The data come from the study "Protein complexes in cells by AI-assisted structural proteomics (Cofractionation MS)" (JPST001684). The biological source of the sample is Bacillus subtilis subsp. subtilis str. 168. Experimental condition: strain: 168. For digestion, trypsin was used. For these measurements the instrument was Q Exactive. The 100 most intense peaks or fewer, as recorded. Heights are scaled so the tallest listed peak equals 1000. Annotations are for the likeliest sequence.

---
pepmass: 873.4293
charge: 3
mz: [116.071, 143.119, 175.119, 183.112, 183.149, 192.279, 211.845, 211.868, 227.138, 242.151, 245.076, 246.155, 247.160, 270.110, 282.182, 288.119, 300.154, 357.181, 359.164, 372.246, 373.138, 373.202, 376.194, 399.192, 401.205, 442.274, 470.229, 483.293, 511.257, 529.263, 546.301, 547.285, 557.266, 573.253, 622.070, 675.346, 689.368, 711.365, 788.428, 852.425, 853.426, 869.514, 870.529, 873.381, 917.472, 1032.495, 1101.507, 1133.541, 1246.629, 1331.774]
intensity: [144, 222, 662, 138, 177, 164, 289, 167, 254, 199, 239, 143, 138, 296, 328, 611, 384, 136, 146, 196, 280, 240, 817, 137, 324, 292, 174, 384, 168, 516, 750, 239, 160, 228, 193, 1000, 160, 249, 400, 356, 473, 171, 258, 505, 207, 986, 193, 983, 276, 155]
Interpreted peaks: none made
Best hit: not identified